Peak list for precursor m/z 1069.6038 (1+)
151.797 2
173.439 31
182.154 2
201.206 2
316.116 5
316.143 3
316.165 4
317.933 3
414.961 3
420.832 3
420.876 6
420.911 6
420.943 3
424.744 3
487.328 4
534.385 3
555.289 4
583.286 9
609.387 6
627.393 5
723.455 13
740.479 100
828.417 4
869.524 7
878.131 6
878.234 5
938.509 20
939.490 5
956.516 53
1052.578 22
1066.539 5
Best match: AEEPRGGLKI
Estimated probability: 90%
Modified residues: none; Elemental formula: C46H80N14O15; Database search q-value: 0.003; Neutral mass: 1068.597 Da
Annotation: 487.33 -> y(5) | 740.48 -> y(7) | 869.52 -> y(8) | 583.29 -> b(5) | 938.51 -> b(9) | 723.46 -> y(7)-NH3 | 555.29 -> a(5) | 1052.58 -> precursor-NH3 | 609.39 -> PRGGLK internal

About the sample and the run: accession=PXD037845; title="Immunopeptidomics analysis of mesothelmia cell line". The sample derives from Homo sapiens. Protease digestion: not performed. Mass spectrometer: Orbitrap Fusion.